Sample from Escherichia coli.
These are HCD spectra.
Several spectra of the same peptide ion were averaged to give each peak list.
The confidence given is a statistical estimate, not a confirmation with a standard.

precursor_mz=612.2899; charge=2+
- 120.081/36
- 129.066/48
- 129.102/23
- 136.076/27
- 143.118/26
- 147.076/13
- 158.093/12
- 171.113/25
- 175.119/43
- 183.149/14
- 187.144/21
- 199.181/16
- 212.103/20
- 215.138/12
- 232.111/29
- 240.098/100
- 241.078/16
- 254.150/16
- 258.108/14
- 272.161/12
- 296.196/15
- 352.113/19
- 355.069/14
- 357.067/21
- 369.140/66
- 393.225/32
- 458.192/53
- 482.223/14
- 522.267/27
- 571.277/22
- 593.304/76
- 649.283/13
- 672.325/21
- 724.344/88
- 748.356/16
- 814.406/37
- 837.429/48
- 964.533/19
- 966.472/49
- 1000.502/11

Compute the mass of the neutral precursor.
1222.565 Da; that is (m/z − 1.00728) times 2.

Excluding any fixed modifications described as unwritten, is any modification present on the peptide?
None.

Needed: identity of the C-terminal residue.
Arginine, written R.

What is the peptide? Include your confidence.
EQELMAEAFR
Match probability: 0.99
Not ruled out: -

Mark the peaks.
175.119 y1
393.225 y3
522.267 y4
593.304 y5
724.344 y6
837.429 y7
966.472 y8
258.108 b2
158.093 y1-NH3
240.098 b2-H2O
369.140 b3-H2O
482.223 b4-H2O
120.081 Imm-F

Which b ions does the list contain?
b2.